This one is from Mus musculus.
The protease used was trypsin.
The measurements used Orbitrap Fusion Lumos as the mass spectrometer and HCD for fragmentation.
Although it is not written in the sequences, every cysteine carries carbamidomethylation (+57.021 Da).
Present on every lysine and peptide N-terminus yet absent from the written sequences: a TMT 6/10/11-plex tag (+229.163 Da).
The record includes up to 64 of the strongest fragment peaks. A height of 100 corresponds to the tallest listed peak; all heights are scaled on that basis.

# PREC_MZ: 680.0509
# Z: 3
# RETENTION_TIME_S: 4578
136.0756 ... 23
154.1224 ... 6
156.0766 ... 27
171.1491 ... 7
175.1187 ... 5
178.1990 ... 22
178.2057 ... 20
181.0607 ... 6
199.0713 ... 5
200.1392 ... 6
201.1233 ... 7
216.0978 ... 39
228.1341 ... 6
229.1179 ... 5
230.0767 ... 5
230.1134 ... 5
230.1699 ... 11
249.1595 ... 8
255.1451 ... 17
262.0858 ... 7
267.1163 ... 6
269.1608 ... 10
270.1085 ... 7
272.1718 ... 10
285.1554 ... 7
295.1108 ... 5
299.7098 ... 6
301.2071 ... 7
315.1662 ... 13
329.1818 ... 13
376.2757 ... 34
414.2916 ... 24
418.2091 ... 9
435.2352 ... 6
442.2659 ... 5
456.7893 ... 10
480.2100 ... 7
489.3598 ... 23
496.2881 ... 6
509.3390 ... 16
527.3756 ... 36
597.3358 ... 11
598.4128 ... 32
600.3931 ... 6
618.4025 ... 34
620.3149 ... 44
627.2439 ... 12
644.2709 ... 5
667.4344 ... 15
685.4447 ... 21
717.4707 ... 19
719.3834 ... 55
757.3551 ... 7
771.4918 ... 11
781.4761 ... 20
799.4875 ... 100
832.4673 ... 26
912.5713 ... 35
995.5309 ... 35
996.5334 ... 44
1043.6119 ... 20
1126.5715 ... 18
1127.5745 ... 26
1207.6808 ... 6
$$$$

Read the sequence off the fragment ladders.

The 3+ precursor at m/z 680.0509 corresponds to a neutral mass of 2037.131 Da.

We read the y series from the C-terminus, starting from water plus a proton (19.018):
y1 175.1187: +156.1009 = R
y2 272.1718: +97.0531 = P
y3 435.2352: +163.0634 = Y
y5 620.3149: +185.0797 = a gap that may be A + N, or G + Q (this step gives no order)
y6 719.3834: +99.0685 = V
y7 832.4673: +113.0839 = L/I
y8 995.5309: +163.0636 = Y
y9 1126.5715: +131.0406 = M
Beyond the last y ion, up to the whole peptide (MH+): 911.57 = a stretch that the mass alone does not identify

In the b series, reading runs from the N-terminus and begins at a proton (1.007):
b1 301.2071: +300.1998 = A with the terminal +229.16
b2 414.2916: +113.0845 = L/I
b3 527.3756: +113.0840 = L/I
b4 598.4128: +71.0372 = A
b5 685.4447: +87.0319 = S
b6 799.4875: +114.0428 = N
b7 912.5713: +113.0838 = L/I
b8 1043.6119: +131.0406 = M

Partial sequence: ALLASNLMYLV<185.0797>YPR. Read L as L or I.

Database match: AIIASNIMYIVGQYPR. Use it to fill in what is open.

185.0797 Da is GQ, whose residues add up to 185.080.
Calculated mass 2037.128 Da; observed 2037.131 Da.

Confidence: 0.99
What each peak is:
  799.4875 b6
  719.3834 y6
  620.3149 y5
  996.5334 y8 isotope
  527.3756 b3
  995.5309 y8
  912.5713 b7
  598.4128 b4
  832.4673 y7
  414.2916 b2
  136.0756 immonium Y
  685.4447 b5
  1043.6119 b8
  781.4761 b6-H2O
  1126.5715 y9
  255.1451 y2-NH3
  667.4344 b5-H2O
  315.1662 internal SNI
  230.1699 intact tag
  771.4918 a6
  272.1718 y2
  418.2091 y3-NH3
  285.1554 internal VGQ
  301.2071 b1
  228.1341 internal NI
  200.1392 internal NI-CO
  435.2352 y3
  267.1163 internal MY-CO
  175.1187 y1
  295.1108 internal MY